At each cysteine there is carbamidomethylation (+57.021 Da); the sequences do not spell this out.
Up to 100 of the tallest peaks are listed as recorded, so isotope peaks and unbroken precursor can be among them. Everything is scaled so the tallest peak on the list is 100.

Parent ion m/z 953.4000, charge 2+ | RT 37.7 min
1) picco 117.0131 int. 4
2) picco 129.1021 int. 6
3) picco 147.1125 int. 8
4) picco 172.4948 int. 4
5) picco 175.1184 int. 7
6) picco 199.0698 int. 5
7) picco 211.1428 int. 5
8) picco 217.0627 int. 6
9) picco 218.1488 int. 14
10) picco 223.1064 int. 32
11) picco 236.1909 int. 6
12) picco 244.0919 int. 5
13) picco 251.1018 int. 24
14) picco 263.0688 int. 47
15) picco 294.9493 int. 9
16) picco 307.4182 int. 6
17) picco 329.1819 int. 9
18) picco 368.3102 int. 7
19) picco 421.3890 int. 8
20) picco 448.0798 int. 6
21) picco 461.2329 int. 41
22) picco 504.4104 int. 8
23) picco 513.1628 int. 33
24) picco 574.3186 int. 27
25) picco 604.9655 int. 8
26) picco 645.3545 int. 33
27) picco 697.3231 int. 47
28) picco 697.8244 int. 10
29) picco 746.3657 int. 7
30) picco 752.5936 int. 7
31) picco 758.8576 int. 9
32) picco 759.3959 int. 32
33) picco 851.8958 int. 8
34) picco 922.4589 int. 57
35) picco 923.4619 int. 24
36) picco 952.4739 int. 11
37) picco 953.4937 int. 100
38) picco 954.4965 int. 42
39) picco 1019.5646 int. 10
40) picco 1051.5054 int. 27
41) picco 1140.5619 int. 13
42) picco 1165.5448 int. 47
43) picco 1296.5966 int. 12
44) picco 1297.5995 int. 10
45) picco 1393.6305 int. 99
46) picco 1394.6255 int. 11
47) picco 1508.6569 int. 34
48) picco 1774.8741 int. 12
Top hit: SYM[+15.9949]DPMNEYNALNEAK (confident)
Modified residues: oxidation on M3
Elemental formula: C80H120N20O30S2
Share of listed intensity explained: 69%
Bonds covered: 13 of 15
Species: Homo sapiens
Measured neutral mass: 1904.785 Da
Order not fixed by the main ion series: S1-Y2, N13-E14
Interpreted peaks:
- 147.1125: y1
- 218.1488: y2
- 461.2329: y4
- 574.3186: y5
- 645.3545: y6
- 759.3959: y7
- 922.4589: y8
- 1051.5054: y9
- 1165.5448: y10
- 1296.5966: y11
- 1393.6305: y12
- 697.3231: y12²⁺
- 1508.6569: y13
- 251.1018: b2
- 513.1628: b4
- 129.1021: y1-H2O
- 329.1819: y3-H2O
- 223.1064: a2
- 244.0919: int. NE
- 263.0688: int. M[+15.9949]D
- 697.8244: y12²⁺ iso1
- 923.4619: y8 iso1
- 1297.5995: y11 iso1
- 1394.6255: y12 iso1

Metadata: Sample from Homo sapiens. How were the ions fragmented? By HCD.